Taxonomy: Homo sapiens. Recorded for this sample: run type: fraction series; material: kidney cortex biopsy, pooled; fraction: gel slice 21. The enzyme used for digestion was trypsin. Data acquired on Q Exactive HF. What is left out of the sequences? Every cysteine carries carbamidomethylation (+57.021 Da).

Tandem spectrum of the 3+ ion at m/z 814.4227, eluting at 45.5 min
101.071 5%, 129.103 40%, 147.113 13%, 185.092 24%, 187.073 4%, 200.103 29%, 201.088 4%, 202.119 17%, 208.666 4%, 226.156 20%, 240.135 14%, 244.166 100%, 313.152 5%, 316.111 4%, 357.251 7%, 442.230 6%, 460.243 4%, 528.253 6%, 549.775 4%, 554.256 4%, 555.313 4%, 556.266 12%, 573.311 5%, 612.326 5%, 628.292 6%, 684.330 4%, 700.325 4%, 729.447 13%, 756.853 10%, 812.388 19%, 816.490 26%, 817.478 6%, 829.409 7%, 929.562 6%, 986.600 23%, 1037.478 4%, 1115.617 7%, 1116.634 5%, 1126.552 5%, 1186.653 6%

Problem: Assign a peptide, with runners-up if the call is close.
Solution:
  (+42.01)-AAQKDQQKDAEAEGLSGTTLLPK (0.99)

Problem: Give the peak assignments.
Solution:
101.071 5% immonium Q, 129.103 40% y1-H2O, 147.113 13% y1, 185.092 24% b2, 187.073 4% int(DA), 200.103 29% int(AQ), 201.088 4% int(AE), 202.119 17% unknown, 208.666 4% unknown, 226.156 20% y2-H2O, 240.135 14% unknown, 244.166 100% y2, 313.152 5% b3, 316.111 4% int(DAE), 357.251 7% y3, 442.230 6% unknown, 460.243 4% unknown, 528.253 6% b9++, 549.775 4% unknown, 554.256 4% unknown, 555.313 4% unknown, 556.266 12% b5, 573.311 5% unknown, 612.326 5% unknown, 628.292 6% b11++, 684.330 4% b6, 700.325 4% unknown, 729.447 13% y7, 756.853 10% b14++, 812.388 19% b7, 816.490 26% y8, 817.478 6% unknown, 829.409 7% unknown, 929.562 6% y9, 986.600 23% y10, 1037.478 4% unknown, 1115.617 7% y11, 1116.634 5% unknown, 1126.552 5% b10, 1186.653 6% y12

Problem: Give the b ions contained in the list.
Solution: b2, b3, b5, b6, b7, b9, b10, b11 and b14.

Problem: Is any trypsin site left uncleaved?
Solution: 2: after K4 and K8.